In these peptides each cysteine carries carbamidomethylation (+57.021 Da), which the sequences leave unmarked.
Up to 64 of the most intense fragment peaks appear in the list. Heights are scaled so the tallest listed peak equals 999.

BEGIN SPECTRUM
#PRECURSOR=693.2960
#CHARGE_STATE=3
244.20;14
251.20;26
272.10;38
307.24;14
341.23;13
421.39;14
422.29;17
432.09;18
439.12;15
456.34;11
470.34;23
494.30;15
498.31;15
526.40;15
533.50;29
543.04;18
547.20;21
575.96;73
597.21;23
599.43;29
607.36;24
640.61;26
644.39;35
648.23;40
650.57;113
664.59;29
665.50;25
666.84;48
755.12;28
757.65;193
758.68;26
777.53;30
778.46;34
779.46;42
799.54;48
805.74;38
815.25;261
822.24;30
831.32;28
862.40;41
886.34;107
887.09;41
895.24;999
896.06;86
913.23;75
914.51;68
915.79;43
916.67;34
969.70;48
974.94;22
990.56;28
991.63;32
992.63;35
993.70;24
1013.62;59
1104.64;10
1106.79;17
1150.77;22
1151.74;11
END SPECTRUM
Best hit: (+42.01)-SCCDYSLHVDISEWHK
Estimated probability: 0.85
Alternatives: another sequence or form 0.15
Modifications: acetylation on the N-terminus; Mass error: -0.4 ppm; Explained intensity: 64%; Backbone bonds with an ion: 9 of 15; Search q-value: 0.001
Peak identities: 470.34: y3 +WHK; 599.43: y4 +E; 799.54: y6 +IS; 914.51: y7 +D; 1013.62: y8 +V; 1150.77: y9 +H; 575.96: y9^2; 757.65: y12^2 +YSL; 895.24: y14^2 +CD; 974.94: y15^2 +C; 650.57: y15^3; 533.50: b8^2; 640.61: b10^2 +VD; 272.10: b2-18; 547.20: b4-18; 815.25: b6 or y13^2; 886.34: y14-18^2 or y14-17^2; 1151.74: y9 iso1

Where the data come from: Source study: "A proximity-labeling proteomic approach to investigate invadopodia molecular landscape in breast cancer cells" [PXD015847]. Sample: Homo sapiens. The sample: strain: MDA-MB-231; material: cells; extract: avidin pulldown of biotinylated proteins. The proteins were cleaved with trypsin. Mass spectrometer: LTQ Orbitrap Velos. Fragment masses are of low resolution, good to about 0.5 m/z.